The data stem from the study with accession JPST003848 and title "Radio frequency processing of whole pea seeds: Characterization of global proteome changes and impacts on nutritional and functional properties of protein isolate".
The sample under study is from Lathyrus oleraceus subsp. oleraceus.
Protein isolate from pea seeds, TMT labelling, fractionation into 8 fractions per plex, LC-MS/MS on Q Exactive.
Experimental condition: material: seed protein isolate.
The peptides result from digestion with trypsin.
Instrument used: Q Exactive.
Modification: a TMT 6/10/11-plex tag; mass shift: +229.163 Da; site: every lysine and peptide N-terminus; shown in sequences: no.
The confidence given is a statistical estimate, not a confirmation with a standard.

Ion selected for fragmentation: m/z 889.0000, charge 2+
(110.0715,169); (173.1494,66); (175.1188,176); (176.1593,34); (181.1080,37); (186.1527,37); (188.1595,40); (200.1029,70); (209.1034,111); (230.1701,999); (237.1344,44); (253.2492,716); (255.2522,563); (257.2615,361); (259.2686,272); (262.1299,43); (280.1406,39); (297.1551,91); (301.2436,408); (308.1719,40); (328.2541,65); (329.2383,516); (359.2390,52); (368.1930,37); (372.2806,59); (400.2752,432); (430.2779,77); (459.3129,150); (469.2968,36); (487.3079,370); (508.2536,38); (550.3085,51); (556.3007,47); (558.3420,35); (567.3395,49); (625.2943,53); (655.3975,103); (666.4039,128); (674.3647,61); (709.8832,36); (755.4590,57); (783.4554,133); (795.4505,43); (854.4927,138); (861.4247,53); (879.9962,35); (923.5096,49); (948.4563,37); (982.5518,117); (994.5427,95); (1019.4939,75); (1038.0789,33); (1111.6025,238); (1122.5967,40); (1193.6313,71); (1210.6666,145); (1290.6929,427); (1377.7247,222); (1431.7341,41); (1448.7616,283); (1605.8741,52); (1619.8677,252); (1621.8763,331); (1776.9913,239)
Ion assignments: 110.0715 is immonium H | 175.1188 is y1 | 181.1080 is int HA-CO | 200.1029 is int AQ | 209.1034 is int HA | 230.1701 is intact tag | 237.1344 is int VH | 280.1406 is int HAA | 297.1551 is int PAQ | 301.2436 is a1 | 308.1719 is int VHA | 329.2383 is b1 | 359.2390 is y3 | 368.1930 is int PAQA | 372.2806 is a2 | 400.2752 is b2 | 430.2779 is y4 | 459.3129 is a3 | 469.2968 is b3-H2O | 487.3079 is b3 | 550.3085 is y5-NH3 | 567.3395 is y5 | 625.2943 is int PAQAQE | 655.3975 is b5 | 666.4039 is y6 | 674.3647 is b11^2 | 709.8832 is b12^2 | 755.4590 is a6 | 783.4554 is b6 | 795.4505 is y7 | 854.4927 is b7 | 879.9962 is parent-H2O^2 | 923.5096 is y8 | 982.5518 is b8 | 994.5427 is y9 | 1111.6025 is b9 | 1122.5967 is y10 | 1193.6313 is y11 | 1210.6666 is b10 | 1290.6929 is y12 | 1377.7247 is y13 | 1431.7341 is y14-NH3 | 1448.7616 is y14 | 1776.9913 is parent
Candidate: VASPAQAQEVHAALR 99%
Mods: only the fixed ones; Calculated monoisotopic mass: 1775.9845 Da; Precursor error: +0.5 ppm; Explained intensity: 68%; Bonds covered: 13 of 14; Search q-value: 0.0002; Residues whose order the peaks leave open: A13-L14